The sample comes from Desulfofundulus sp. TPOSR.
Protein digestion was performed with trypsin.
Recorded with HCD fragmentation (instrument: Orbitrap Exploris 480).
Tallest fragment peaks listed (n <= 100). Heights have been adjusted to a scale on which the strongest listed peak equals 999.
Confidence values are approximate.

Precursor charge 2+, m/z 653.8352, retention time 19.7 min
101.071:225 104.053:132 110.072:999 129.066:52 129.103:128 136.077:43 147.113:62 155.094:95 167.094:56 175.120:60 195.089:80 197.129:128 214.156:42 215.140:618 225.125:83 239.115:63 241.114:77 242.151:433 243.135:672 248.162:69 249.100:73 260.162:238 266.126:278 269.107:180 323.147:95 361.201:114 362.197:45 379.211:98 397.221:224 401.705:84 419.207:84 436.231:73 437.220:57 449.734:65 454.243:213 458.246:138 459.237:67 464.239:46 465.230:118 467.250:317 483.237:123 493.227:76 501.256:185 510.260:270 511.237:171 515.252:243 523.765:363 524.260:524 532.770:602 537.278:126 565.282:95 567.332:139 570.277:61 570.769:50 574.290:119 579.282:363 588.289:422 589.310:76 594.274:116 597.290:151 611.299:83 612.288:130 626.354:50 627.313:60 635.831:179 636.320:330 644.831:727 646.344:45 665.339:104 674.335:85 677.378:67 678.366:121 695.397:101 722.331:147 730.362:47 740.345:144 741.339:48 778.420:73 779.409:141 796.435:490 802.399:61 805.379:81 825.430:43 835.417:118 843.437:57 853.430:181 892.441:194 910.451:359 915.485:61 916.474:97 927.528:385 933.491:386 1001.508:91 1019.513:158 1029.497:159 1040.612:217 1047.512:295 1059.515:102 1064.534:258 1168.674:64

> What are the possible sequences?
EIMHTQLGHQL (confident)

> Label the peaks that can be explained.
{"260.162": "y2", "397.221": "y3", "454.243": "y4", "567.332": "y5", "695.397": "y6", "796.435": "y7", "933.491": "y8", "467.250": "y8^2+", "1064.534": "y9", "532.770": "y9^2+", "589.310": "y10^2+", "243.135": "b2", "511.237": "b4", "612.288": "b5", "740.345": "b6", "853.430": "b7", "910.451": "b8", "1047.512": "b9", "524.260": "b9^2+", "588.289": "b10^2+", "242.151": "y2-H2O", "379.211": "y3-H2O", "436.231": "y4-H2O", "437.220": "y4-NH3", "678.366": "y6-NH3", "778.420": "y7-H2O", "779.409": "y7-NH3", "915.485": "y8-H2O", "916.474": "y8-NH3", "458.246": "y8-H2O^2+", "523.765": "y9-H2O^2+", "225.125": "b2-H2O", "493.227": "b4-H2O", "594.274": "b5-H2O", "722.331": "b6-H2O", "835.417": "b7-H2O", "892.441": "b8-H2O", "1029.497": "b9-H2O", "515.252": "b9-H2O^2+", "579.282": "b10-H2O^2+", "215.140": "a2", "825.430": "a7", "1019.513": "a9", "644.831": "precursor-H2O^2+", "167.094": "internal GH-CO", "195.089": "internal GH", "239.115": "internal HT", "241.114": "internal MH-CO", "266.126": "internal HQ", "269.107": "internal MH", "323.147": "internal GHQ", "101.071": "immonium Q", "104.053": "immonium M", "110.072": "immonium H"}